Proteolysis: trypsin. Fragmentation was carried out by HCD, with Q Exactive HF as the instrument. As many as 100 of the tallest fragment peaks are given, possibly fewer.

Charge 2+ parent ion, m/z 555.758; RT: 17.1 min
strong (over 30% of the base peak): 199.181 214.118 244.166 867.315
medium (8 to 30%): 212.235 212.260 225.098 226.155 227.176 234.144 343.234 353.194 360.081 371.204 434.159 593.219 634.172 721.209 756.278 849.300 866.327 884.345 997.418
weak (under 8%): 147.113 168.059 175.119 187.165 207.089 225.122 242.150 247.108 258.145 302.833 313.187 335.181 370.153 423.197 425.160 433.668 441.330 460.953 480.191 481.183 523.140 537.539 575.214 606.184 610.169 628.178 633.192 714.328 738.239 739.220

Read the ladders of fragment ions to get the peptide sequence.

Precursor at m/z 555.758 and 2+, hence neutral mass 1109.501 Da.

y-ion series, C-terminus onward, starting at 19.018 (water plus a proton):
y1 147.113: +128.095 = K
y2 234.144: +87.031 = S
y3 371.204: +137.060 = H
y4 593.219: +222.015 = C(+119.00)
y5 756.278: +163.059 = Y
y6 884.345: +128.067 = Q
y7 997.418: +113.073 = L/I
Last y ion to whole peptide (MH+): 113.09 = L/I

LIQYC[Cysteinyl]HSK is the matched peptide, and its calculated mass is 1109.500 Da. These steps cannot tell L from I.

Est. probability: 90%
Peak assignments: y1 (147.113) | a2 (199.181) | internal HS-H2O (207.089) | internal HS (225.098) | b2 (227.176) | y2 (234.144) | internal IQ (242.150) | y3-H2O (353.194) | internal C[Cysteinyl]H (360.081) | y3 (371.204) | y6-H2O++ (433.668) | y6-NH3++ (434.159) | internal YC[Cysteinyl]H (523.140) | y4-H2O (575.214) | y4 (593.219) | y5 (756.278) | y6-H2O (866.327) | y6-NH3 (867.315) | y6 (884.345) | y7 (997.418)